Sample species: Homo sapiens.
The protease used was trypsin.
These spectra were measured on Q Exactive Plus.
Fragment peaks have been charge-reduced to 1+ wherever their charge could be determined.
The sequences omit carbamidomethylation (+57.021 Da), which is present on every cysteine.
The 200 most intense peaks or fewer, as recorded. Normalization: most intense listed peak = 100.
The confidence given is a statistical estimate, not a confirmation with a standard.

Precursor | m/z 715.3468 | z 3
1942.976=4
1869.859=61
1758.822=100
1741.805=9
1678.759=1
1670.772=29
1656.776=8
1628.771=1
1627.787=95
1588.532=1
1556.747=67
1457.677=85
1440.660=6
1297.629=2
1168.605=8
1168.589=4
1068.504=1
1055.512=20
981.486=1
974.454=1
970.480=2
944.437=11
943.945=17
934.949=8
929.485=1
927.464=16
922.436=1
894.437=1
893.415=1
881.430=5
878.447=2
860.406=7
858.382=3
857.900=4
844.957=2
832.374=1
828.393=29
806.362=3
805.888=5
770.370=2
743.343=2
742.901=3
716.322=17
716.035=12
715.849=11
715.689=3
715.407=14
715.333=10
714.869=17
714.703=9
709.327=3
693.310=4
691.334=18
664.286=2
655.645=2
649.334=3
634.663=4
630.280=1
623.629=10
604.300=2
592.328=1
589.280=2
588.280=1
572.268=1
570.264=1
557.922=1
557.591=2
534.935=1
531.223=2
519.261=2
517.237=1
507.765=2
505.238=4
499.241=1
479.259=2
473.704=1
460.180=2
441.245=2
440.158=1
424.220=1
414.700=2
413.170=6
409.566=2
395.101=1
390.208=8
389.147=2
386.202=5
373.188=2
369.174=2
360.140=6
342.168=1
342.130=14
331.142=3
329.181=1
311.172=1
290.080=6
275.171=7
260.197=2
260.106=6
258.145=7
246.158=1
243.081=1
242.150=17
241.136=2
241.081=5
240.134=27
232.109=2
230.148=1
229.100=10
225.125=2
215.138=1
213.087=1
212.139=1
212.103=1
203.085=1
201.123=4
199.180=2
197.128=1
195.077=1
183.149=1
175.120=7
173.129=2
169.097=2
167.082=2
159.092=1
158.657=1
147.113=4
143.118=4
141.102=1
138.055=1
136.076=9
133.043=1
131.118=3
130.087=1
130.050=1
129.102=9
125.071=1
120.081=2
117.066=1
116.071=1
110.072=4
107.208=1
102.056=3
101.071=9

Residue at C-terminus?
Residue: arginine (R).

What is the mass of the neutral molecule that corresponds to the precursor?
A neutral mass of 2143.019 Da follows from (m/z − 1.00728) × 3.

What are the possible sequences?
GSIQMAVCEIQVHSVDNTR - 0.99

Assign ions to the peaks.
101.071,Imm-Q
102.056,Imm-E
110.072,Imm-H
117.066,a2
133.043,Imm-C(cam)
173.129,internal-SI-CO
175.120,y1
201.123,internal-SI
203.085,internal-MA
230.148,a3
232.109,internal-QM-CO
240.134,b3-H2O
241.136,b3-H2O iso1
242.150,internal-IQ
258.145,b3
260.106,internal-QM
290.080,internal-CE
311.172,internal-SIQ-H2O
329.181,internal-SIQ
331.142,internal-QMA
369.174,b4-NH3
373.188,y3-NH3
386.202,b4
389.147,internal-VCE
390.208,y3
414.700,y7^2
505.238,y4
517.237,b5
519.261,y9-H2O^2
531.223,internal-CEIQ
570.264,b6-H2O
588.280,b6
604.300,y5
649.334,y11^2
691.334,y6
770.370,y13-NH3^2
805.888,y14-NH3^2
828.393,y7
927.464,y8
943.945,y16^2
1055.512,y9
1168.605,y10
1297.629,y11
1440.660,y12-NH3
1457.677,y12
1556.747,y13
1627.787,y14
1741.805,y15-NH3
1758.822,y15
1869.859,y16-NH3

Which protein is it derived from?
Pleckstrin homology domain-containing family A member 8 (PLEKHA8, Q96JA3), residues 42 to 60.

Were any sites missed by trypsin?
Count: 0.

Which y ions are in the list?
y1, y3, y4, y5, y6, y7, y8, y9, y10, y11, y12, y13, y14, y15 and y16.